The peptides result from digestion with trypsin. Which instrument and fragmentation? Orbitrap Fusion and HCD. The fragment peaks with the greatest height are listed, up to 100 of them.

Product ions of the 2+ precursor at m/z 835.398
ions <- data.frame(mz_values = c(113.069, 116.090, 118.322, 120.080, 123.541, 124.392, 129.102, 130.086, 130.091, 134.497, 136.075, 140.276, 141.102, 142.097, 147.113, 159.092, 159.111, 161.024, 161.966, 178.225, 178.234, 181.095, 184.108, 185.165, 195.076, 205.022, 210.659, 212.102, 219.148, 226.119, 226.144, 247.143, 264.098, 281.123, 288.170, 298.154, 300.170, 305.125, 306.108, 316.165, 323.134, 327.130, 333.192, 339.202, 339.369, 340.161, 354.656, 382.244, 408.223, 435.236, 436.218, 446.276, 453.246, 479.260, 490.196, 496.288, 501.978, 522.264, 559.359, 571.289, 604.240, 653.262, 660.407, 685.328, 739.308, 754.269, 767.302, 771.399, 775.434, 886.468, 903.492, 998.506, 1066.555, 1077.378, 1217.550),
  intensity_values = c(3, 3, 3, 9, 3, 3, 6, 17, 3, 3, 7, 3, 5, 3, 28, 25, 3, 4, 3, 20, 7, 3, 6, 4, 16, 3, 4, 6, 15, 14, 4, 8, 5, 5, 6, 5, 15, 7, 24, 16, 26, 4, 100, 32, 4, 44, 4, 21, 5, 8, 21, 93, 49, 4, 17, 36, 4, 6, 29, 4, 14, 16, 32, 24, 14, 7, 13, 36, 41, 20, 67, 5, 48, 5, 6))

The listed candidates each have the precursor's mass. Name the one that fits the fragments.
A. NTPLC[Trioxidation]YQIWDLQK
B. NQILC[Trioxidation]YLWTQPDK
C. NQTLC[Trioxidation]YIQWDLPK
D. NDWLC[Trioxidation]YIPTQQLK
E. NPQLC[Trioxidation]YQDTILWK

Answer: E (NPQLC[Trioxidation]YQDTILWK).

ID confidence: 90%
Fragment matches: y1-H2O = 129.102 | y1-NH3 = 130.086 | imm(Y) = 136.075 | y1 = 147.113 | imm(W) = 159.092 | a2 = 184.108 | b2-NH3 = 195.076 | b2 = 212.102 | int PQ = 226.119 | int LW = 300.170 | y2-NH3 = 316.165 | b3-NH3 = 323.134 | y2 = 333.192 | int PQL = 339.202 | b3 = 340.161 | b4-H2O = 435.236 | b4-NH3 = 436.218 | y3 = 446.276 | b4 = 453.246 | int PQLC[Trioxidation] = 490.196 | y4 = 559.359 | b5 = 604.240 | int PQLC[Trioxidation]Y = 653.262 | y5 = 660.407 | a6 = 739.308 | b6 = 767.302 | y6 = 775.434 | y7-NH3 = 886.468 | y7 = 903.492 | y8 = 1066.555 | y9 = 1217.550